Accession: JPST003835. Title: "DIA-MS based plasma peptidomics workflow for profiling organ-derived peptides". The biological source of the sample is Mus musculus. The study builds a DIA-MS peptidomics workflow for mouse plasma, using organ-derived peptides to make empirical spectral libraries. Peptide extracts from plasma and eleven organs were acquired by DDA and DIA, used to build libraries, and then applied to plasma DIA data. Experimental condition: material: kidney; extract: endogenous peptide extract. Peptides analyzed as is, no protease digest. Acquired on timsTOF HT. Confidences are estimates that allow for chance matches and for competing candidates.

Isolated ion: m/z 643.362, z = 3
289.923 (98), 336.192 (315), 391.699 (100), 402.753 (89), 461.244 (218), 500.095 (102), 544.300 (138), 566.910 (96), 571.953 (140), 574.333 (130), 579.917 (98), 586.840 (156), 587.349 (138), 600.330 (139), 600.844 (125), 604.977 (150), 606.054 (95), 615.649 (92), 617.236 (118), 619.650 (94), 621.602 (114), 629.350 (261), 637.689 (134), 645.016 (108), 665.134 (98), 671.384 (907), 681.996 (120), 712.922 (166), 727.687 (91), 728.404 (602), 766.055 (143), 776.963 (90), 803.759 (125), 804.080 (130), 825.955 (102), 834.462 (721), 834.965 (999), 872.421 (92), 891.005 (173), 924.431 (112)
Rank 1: FIDQTRVLNLGPITRQG
Certainty: 99%
Chemical formula: C85H142N26O25 | Calculated mass: 1927.0639 Da | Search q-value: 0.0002 | Protein's organism: Mus musculus | Order not fixed by the main ion series: D3-Q4, T5-N9, T14-G17
Explained peaks: 461.24: y4; 574.33: y5; 671.38: y6; 336.19: y6^2; 728.40: y7; 712.92: y13^2; 834.46: y15^2; 891.01: y16^2; 544.30: b9^2; 600.84: b10^2; 629.35: b11^2; 825.96: y15-NH3^2; 637.69: precursor-NH3^3; 834.97: y15^2 M+1